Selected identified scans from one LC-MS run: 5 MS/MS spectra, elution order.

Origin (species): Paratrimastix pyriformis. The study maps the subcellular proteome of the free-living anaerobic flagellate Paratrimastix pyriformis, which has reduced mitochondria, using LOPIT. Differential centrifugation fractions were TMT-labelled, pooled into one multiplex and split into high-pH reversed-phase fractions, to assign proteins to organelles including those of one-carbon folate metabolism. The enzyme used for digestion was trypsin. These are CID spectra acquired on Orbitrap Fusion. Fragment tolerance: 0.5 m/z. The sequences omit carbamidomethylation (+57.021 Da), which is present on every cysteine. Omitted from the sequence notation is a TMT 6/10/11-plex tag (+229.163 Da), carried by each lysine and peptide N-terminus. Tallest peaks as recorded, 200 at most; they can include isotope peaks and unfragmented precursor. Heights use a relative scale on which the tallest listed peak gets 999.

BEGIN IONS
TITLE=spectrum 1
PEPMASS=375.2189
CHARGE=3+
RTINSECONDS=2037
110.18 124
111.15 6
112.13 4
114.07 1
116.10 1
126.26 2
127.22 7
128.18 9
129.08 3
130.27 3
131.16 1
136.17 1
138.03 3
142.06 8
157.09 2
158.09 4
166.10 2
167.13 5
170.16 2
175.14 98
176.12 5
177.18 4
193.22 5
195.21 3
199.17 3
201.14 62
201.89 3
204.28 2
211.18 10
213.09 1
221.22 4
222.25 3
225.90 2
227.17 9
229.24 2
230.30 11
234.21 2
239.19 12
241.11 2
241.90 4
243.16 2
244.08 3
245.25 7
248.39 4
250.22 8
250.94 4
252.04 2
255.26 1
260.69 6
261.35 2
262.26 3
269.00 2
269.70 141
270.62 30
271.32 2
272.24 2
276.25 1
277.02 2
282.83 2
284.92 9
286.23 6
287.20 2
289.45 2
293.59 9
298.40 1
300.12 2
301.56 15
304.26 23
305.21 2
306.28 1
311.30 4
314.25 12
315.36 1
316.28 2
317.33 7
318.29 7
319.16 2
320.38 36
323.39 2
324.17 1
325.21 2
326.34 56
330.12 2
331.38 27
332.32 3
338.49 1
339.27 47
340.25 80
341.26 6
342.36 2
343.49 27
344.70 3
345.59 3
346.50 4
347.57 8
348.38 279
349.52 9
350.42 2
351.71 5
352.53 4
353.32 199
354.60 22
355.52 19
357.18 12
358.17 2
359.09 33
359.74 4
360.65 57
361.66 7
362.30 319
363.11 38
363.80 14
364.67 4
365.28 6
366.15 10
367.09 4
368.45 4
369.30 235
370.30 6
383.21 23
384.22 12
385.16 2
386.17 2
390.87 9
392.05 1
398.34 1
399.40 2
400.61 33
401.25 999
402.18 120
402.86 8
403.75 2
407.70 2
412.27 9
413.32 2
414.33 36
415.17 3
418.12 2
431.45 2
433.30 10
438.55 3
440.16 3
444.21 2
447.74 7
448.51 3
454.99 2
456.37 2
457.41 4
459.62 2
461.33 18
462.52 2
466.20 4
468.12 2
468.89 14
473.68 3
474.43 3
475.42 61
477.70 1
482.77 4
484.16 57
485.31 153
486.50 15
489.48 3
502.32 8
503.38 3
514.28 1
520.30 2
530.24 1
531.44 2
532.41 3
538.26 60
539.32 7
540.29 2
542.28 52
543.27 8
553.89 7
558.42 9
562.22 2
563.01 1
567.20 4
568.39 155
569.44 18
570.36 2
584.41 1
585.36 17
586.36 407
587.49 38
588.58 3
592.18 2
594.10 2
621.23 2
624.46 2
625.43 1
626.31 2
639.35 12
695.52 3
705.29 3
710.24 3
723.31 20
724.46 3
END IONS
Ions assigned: 175.14 y1, 304.26 y2, 401.25 y3, 201.14 y3²⁺, 538.26 y4, 269.70 y4²⁺, 320.38 y5²⁺, 414.33 b2, 485.31 b3, 586.36 b4, 723.31 b5, 362.30 b5²⁺, 475.42 b7²⁺, 383.21 y3-H2O, 568.39 b4-H2O, 353.32 b5-H2O²⁺, 369.30 p-H2O³⁺, 110.18 immonium H, 402.18 y3+i, 415.17 b2+i, 486.50 b3+i, 539.32 y4+i, 569.44 b4-H2O+i, 587.49 b4+i, 724.46 b5+i
Interpretation: ALATHPER
Confidence in the match: near certain, 99%
Mass error: +0.0 ppm; Share of listed intensity explained: 69%

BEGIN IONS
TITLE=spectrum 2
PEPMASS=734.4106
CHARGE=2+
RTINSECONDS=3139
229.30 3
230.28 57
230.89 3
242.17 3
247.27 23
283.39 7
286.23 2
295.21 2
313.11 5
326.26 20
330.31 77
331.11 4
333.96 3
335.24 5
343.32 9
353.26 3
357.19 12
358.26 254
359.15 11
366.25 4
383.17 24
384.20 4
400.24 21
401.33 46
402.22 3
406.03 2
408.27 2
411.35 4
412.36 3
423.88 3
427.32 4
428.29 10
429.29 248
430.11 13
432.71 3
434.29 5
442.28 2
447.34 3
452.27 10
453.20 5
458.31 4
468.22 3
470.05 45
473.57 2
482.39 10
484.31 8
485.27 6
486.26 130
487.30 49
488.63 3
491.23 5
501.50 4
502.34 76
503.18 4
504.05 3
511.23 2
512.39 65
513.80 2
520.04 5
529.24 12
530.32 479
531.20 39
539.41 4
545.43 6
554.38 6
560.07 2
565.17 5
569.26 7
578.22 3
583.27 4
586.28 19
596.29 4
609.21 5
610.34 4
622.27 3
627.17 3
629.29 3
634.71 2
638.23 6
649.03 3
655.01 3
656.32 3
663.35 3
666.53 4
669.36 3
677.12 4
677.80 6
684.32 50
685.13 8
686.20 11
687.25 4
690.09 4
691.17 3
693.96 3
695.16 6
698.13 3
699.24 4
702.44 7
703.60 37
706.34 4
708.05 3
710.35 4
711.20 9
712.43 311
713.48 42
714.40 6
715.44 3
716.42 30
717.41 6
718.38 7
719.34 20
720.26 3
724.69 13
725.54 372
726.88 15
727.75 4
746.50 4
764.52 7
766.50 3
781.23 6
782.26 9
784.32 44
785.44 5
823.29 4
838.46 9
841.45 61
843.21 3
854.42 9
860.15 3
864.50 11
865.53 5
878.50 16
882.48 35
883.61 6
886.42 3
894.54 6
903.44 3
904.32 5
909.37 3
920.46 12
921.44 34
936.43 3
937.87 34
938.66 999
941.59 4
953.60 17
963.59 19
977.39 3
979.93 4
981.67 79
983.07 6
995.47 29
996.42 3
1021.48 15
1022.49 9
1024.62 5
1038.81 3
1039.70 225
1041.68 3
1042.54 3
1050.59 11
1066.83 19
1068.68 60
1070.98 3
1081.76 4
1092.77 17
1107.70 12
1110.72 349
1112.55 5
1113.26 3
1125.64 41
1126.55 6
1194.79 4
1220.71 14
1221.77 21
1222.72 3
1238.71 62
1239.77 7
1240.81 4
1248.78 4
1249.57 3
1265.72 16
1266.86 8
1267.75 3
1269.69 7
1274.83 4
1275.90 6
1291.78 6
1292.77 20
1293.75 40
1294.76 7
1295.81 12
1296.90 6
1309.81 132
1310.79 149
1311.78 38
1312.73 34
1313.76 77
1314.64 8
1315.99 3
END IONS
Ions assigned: 400.24 y4, 784.32 y8, 841.45 y9, 938.66 y10, 1039.70 y11, 1110.72 y12, 358.26 b1, 429.29 b2, 530.32 b3, 684.32 b5, 882.48 b7, 981.67 b8, 1068.68 b9, 1125.64 b10, 1293.75 b12, 383.17 y4-NH3, 921.44 y10-NH3, 512.39 b3-H2O, 330.31 a1, 401.33 a2, 502.34 a3, 725.54 p-H2O²⁺, 359.15 b1+i, 384.20 y4-NH3+i, 430.11 b2+i, 531.20 b3+i, 685.13 b5+i, 785.44 y8+i, 883.61 b7+i, 1126.55 b10+i, 1294.76 b12+i
Interpretation: QATPGPTVSGPAR
Confidence in the match: near certain, 99%
Mass error: +1.5 ppm; Share of listed intensity explained: 63%

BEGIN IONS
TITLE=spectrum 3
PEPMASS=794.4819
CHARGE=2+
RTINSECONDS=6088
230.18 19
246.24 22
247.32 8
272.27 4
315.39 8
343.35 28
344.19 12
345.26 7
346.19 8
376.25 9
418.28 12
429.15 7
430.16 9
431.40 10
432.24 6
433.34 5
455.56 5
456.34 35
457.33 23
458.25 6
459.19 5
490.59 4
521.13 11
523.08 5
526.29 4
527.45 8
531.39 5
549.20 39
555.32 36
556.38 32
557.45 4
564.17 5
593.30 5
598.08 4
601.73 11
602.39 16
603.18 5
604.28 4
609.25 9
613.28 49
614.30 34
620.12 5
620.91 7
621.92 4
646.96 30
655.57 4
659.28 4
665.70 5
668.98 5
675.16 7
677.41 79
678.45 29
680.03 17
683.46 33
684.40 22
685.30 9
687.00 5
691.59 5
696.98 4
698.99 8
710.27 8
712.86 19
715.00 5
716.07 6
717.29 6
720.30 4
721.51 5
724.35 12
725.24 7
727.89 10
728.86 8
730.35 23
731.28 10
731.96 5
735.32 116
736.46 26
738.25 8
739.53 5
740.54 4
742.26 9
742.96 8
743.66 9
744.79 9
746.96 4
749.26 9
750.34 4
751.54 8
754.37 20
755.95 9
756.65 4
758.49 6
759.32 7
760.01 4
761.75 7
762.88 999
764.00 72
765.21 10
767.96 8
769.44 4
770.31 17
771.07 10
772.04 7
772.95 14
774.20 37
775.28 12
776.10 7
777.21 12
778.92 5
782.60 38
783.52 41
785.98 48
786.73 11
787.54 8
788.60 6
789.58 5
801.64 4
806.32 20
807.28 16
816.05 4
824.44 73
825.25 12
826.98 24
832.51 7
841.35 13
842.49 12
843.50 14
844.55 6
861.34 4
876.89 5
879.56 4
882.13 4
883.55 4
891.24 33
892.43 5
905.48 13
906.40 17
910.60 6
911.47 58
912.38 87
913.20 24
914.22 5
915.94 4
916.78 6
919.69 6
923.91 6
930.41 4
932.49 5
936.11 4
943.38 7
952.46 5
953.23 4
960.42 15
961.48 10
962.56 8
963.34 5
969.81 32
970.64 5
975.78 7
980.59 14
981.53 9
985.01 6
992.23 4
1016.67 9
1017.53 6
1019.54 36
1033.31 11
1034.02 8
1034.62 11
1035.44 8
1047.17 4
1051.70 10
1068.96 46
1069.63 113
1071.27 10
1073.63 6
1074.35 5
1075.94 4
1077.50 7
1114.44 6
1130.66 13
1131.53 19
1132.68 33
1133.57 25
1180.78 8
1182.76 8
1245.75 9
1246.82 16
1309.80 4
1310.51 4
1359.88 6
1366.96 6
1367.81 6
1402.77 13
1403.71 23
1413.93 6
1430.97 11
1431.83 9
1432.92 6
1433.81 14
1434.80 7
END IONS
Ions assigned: 677.41 y4, 1132.68 y8, 343.35 b1, 456.34 b2, 555.32 b3, 683.46 b4, 782.60 b5, 911.47 b6, 678.45 y4+i, 1133.57 y8+i
Interpretation: LLVQVEPGM[Oxidation]K
Confidence in the match: very likely, 90%
Mass error: +1.3 ppm; Share of listed intensity explained: 10%

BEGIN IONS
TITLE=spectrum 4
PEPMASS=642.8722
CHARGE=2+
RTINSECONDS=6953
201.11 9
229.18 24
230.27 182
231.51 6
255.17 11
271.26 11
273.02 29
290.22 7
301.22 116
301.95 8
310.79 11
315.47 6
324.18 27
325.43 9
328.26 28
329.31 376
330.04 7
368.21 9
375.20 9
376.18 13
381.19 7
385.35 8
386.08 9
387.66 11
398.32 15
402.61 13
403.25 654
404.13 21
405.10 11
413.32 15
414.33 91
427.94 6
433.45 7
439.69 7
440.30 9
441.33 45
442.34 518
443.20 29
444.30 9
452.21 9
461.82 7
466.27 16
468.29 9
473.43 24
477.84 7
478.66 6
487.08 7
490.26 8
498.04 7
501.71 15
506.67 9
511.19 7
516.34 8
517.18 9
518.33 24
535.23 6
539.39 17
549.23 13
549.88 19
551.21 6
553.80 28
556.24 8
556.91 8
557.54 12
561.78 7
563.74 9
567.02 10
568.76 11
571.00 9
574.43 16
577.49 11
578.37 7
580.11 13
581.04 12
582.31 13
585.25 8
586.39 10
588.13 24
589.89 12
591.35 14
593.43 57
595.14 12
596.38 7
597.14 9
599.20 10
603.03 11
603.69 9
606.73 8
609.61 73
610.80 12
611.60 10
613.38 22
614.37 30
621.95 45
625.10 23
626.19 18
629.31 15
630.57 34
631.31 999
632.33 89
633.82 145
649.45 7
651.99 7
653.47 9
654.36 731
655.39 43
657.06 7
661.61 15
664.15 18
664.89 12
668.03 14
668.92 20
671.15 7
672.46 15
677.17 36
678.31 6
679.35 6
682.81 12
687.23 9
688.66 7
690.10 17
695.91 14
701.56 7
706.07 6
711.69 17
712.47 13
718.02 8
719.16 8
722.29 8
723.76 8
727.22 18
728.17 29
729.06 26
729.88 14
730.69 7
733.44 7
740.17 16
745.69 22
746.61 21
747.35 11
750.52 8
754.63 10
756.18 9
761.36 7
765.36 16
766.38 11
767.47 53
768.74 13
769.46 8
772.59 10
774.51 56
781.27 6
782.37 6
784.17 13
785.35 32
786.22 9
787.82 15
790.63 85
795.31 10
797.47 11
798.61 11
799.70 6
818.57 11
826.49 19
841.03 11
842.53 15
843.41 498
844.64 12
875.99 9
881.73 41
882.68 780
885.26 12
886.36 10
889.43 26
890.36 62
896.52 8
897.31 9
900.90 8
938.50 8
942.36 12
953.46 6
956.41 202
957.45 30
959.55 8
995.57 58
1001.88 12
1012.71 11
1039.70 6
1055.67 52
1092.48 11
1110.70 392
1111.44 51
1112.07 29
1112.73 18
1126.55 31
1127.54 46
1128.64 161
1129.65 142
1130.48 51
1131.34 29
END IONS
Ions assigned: 403.25 y3, 518.33 y4, 631.31 y5, 843.41 y7, 956.41 y8, 329.31 b1, 442.34 b2, 654.36 b4, 767.47 b5, 882.68 b6, 995.57 b7, 1110.70 b8, 273.02 y2-NH3, 613.38 y5-H2O, 614.37 y5-NH3, 301.22 a1, 414.33 a2, 633.82 p-H2O²⁺, 404.13 y3+i, 443.20 b2+i, 632.33 y5+i, 655.39 b4+i, 957.45 y8+i
Interpretation: VIPDLDLDR
Confidence in the match: near certain, 99%
Mass error: +0.8 ppm; Share of listed intensity explained: 65%

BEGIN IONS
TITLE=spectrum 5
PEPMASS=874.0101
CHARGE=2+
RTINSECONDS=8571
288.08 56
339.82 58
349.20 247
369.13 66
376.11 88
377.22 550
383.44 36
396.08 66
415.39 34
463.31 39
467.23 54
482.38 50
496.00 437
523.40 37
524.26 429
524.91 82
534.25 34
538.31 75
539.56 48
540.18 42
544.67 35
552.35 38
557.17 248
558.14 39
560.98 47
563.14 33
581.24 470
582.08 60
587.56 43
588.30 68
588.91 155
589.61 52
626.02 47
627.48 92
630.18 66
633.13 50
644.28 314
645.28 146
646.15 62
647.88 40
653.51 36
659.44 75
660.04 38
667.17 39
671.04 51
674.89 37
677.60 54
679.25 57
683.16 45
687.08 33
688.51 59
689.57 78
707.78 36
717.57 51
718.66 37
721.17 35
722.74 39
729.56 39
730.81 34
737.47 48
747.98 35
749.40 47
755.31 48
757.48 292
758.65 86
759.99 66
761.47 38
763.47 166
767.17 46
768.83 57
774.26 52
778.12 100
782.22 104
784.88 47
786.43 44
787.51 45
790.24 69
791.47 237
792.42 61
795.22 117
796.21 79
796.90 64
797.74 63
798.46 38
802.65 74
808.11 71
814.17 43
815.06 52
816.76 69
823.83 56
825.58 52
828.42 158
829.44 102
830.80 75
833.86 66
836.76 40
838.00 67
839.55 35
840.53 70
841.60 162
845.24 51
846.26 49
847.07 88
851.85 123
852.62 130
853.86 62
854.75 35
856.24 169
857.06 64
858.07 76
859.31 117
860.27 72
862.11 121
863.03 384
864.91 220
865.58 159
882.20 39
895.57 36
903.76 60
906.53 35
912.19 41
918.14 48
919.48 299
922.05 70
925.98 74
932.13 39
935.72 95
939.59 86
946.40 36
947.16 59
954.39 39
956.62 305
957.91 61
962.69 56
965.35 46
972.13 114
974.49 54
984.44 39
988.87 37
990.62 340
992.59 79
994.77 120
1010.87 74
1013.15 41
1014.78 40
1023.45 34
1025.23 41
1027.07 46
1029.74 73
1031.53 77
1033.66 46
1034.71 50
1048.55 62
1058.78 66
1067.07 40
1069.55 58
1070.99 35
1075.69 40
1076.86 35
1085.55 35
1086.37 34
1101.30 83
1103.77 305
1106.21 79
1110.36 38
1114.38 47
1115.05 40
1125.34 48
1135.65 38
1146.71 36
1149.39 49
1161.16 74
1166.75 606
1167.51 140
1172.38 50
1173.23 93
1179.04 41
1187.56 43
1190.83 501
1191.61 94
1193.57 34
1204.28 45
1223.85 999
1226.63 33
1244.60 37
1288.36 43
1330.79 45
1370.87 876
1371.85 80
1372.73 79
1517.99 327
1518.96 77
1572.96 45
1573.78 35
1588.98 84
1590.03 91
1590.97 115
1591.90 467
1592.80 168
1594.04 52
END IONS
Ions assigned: 557.17 y5, 644.28 y6, 757.48 y7, 828.42 y8, 956.62 y9, 1166.75 y11, 1223.85 y12, 1370.87 y13, 377.22 b1, 524.26 b2, 581.24 b3, 791.47 b5, 919.48 b6, 990.62 b7, 1103.77 b8, 1190.83 b9, 1572.96 b13, 627.48 y6-NH3, 939.59 y9-NH3, 349.20 a1, 763.47 a5, 864.91 p-H2O²⁺, 558.14 y5+i, 582.08 b3+i, 645.28 y6+i, 758.65 y7+i, 792.42 b5+i, 829.44 y8+i, 1573.78 b13+i
Interpretation: FFGPIQALSPTALR
Confidence in the match: near certain, 99%
Mass error: +1.4 ppm; Share of listed intensity explained: 41%